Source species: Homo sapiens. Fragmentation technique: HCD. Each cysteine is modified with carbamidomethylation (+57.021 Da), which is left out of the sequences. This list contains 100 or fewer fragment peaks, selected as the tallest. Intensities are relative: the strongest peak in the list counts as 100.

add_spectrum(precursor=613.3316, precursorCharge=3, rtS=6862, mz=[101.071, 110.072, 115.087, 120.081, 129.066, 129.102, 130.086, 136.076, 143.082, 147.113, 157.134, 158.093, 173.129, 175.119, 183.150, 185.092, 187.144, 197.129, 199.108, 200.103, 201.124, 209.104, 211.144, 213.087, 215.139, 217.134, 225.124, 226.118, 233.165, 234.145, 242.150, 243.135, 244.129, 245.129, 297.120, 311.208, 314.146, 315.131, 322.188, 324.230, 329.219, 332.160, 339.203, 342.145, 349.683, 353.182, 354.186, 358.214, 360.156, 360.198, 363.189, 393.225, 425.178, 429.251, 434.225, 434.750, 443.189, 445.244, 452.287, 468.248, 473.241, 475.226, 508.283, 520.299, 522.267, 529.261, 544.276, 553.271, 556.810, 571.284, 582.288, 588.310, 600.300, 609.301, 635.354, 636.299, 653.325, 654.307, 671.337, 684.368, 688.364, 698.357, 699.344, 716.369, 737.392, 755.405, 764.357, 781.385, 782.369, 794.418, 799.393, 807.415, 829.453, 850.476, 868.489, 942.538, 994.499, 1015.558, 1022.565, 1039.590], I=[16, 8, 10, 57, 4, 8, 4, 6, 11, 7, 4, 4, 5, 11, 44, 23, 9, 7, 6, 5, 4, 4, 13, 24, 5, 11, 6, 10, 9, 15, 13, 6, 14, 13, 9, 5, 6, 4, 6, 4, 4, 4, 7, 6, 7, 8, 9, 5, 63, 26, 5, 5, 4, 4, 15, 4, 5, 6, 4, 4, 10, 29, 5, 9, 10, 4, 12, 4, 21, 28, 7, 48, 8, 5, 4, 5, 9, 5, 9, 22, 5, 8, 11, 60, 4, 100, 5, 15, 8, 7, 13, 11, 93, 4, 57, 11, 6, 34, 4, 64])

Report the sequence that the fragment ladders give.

With a charge of 3+, the precursor at m/z 613.3316 amounts to 1836.973 Da as a neutral molecule.

Start at 19.018 (water plus a proton) and follow the y series from the C-terminus:
y1 175.119: +156.101 = R
y3 360.198: +185.079 = tentatively A + N, or G + Q, order unknown
y4 475.226: +115.028 = D
y5 588.310: +113.084 = L/I
y6 716.369: +128.059 = Q
y7 829.453: +113.084 = L/I
y8 942.538: +113.085 = L/I
y9 1039.590: +97.052 = P
Delta mass, final y ion to intact peptide (MH+): 798.39 = an unread stretch

With a proton (1.007) as the starting point, the b ladder from the N-terminus reads:
b2 143.082: +142.075 = maybe A + A
b3 244.129: +101.047 = T
b 600.300: +356.171 = an unread stretch
b 671.337: +71.037 = A
b 799.393: +128.056 = Q

That gives {142.075}T{356.171}AQPLLQLD{185.079}R; these steps do not settle the rest. Leu and Ile weigh the same, so both are written L.

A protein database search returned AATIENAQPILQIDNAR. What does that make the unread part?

AA accounts for the 142.075 gap (calc. 142.074).
IEN accounts for the 356.171 gap (calc. 356.170).
NA accounts for the 185.079 gap (calc. 185.080).
Its calculated mass is 1836.969 Da, and the precursor gives 1836.973.

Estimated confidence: 99%
Peaks accounted for: y7 at 829.45; y9 at 1039.59; y6 at 716.37; y5 at 588.31; y4 at 475.23; y5-NH3 at 571.28; y3 at 360.20; imm. Q at 101.07; b8-H2O at 781.39; b3 at 244.13; b8 at 799.39; b2 at 143.08; y8 at 942.54; y6-NH3 at 699.34; y1 at 175.12; a2 at 115.09; b3-H2O at 226.12; y9++ at 520.30; b7 at 671.34; b7-H2O at 653.33; int ENA-H2O at 297.12; b6 at 600.30; b8-NH3 at 782.37; y6-H2O at 698.36; b6-H2O at 582.29; b4-H2O at 339.20; y6-H2O++ at 349.68; int NAQ at 314.15; int ENAQ at 443.19; b7-NH3 at 654.31; int ENA at 315.13; int PIL at 324.23; int QPIL at 452.29; b5-H2O at 468.25; y1-NH3 at 158.09; y9-NH3 at 1022.57